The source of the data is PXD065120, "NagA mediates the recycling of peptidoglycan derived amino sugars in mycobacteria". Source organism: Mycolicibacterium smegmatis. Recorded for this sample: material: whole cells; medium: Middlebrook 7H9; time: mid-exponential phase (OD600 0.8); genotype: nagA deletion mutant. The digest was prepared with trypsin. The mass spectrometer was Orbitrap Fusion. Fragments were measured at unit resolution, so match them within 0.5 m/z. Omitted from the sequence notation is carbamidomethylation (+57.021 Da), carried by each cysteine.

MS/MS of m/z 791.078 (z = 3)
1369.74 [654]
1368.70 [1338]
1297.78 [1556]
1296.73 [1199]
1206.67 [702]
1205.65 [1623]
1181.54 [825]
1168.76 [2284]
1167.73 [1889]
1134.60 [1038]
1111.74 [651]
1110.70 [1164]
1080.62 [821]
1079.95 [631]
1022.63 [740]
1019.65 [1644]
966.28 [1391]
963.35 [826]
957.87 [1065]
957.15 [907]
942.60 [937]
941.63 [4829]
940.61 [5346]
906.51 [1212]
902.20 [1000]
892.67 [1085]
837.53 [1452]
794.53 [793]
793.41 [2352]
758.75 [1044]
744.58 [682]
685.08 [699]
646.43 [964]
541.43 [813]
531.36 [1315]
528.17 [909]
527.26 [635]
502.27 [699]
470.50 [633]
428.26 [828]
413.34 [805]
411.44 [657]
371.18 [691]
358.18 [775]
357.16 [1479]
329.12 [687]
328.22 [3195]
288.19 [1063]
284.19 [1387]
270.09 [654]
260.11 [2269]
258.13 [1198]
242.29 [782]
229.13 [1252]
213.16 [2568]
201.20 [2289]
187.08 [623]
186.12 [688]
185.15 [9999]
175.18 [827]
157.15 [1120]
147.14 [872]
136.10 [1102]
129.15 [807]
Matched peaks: {"y1+": 147.14, "y2+": 260.11, "y4+": 531.36, "y5+": 646.43, "y6+": 793.41, "y7+": 906.51, "y8+": 1019.65, "y9+": 1134.60, "y10+": 1205.65, "y11+": 1368.70, "y11++": 685.08, "y12++": 758.75, "y14++": 837.53, "y15++": 902.20, "y16++": 966.28, "y17++": 1022.63, "y18++": 1079.95, "b2+": 213.16, "b3+": 328.22, "b9++": 502.27, "y1-H2O+": 129.15, "y2-H2O+": 242.29, "y3-H2O+": 357.16, "y16-H2O++": 957.15, "a2+": 185.15, "immonium Y": 136.10, "y6+ isotope": 794.53, "y10+ isotope": 1206.67, "y11+ isotope": 1369.74}
Candidate sequences:
1) IVDLQEGTFYADLIFDRDIK (0.99)
Mods: none
Theoretical neutral mass: 2370.2107 Da
Share of listed intensity explained: 51%
Protein: BFN domain-containing protein (MSMEG_3645, A0QYG0)
Position in protein: 77-96
Species: Mycolicibacterium smegmatis
Order not fixed by the main ion series: I1-V2, G7-T8, R17-D18